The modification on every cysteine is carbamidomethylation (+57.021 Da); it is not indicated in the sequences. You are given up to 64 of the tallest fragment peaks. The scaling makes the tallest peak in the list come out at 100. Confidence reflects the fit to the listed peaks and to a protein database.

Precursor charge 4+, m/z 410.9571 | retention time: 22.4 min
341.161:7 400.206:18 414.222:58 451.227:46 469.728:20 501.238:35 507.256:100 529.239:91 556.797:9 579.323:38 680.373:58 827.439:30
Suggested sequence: NREEVGEFTKFER
Confidence: 99%
Alternatives: none found
Modifications: none; Elemental formula: C71H109N21O24; Error: +2.3 ppm; Intensity explained: 91%; Bonds covered: 6 of 12; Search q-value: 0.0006; Order not fixed by the main ion series: N1-E4, G6-E7, F11-R13
Peak assignments: y3 at 451.23, y4 at 579.32, y5 at 680.37, y6 at 827.44, y6(2+) at 414.22, y8(2+) at 507.26, y9(2+) at 556.80, b4 at 529.24, a4 at 501.24

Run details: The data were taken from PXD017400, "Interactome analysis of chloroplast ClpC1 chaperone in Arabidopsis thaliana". This sample is of Arabidopsis thaliana origin. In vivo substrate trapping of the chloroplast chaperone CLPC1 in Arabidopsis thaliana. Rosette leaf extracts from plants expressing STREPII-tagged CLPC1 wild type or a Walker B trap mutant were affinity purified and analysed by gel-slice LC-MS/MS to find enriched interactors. Sample details: material: rosette leaf, StrepTactin affinity eluate. Protease used: trypsin. Mass spectrometer used: Q Exactive.